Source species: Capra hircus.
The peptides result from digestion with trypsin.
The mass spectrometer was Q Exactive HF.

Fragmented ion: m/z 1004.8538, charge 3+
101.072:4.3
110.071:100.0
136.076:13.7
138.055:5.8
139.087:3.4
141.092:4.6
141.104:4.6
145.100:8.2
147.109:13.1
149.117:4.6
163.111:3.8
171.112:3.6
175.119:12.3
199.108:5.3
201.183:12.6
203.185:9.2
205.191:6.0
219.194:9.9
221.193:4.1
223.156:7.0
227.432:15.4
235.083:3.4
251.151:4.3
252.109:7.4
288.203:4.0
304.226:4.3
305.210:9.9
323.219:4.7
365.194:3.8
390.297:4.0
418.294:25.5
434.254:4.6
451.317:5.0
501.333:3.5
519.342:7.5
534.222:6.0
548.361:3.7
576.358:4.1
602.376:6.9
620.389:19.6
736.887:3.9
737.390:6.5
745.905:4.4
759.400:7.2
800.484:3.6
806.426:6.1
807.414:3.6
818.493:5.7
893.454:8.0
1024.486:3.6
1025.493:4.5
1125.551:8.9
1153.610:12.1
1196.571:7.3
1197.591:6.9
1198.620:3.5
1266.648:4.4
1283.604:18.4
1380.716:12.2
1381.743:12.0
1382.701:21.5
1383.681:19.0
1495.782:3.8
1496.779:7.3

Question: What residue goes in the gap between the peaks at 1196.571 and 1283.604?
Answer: Subtraction gives 87.033, which matches the residue mass of serine (S) (87.032).

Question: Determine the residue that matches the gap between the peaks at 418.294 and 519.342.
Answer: Taking the difference yields 101.048, in agreement with threonine (T), residue mass 101.048.

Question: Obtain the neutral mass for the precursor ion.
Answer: Neutral mass: 3011.540 Da; formula: (m/z − 1.00728) × 3.

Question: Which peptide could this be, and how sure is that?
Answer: (+304.21)-LTTPTYGDLNHLVSATMSGVTTC(+57.02)LR
Est. probability: 99%
Also possible: nothing close

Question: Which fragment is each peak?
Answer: 110.071 -> imm(H); 136.076 -> imm(Y); 171.112 -> internal-TP-CO; 175.119 -> y1; 199.108 -> internal-TP; 223.156 -> internal-HL-CO; 251.151 -> internal-HL; 252.109 -> internal-NH; 288.203 -> y2; 305.210 -> cleaved tag; 365.194 -> internal-LNH; 390.297 -> a1; 418.294 -> b1; 501.333 -> b2-H2O; 519.342 -> b2; 534.222 -> internal-PTYGD; 602.376 -> b3-H2O; 620.389 -> b3; 759.400 -> b11++; 800.484 -> b5-H2O; 806.426 -> y7; 807.414 -> b12-NH3++; 818.493 -> b5; 893.454 -> y8; 1024.486 -> y9; 1025.493 -> y9 iso1; 1125.551 -> y10; 1153.610 -> b8; 1196.571 -> y11; 1283.604 -> y12; 1380.716 -> b10; 1382.701 -> y13; 1495.782 -> y14

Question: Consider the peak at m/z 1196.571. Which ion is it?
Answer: The peak at m/z 1196.571 is the ion y11, which here means the last 11 residues (ATMSGVTTCLR), charge 1+.

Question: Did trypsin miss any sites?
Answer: No.

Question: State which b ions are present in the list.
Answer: b1, b2, b3, b5, b8, b10 and b11.

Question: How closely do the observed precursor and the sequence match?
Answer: We calculate m/z 1004.8527, so the error is +1.1 ppm.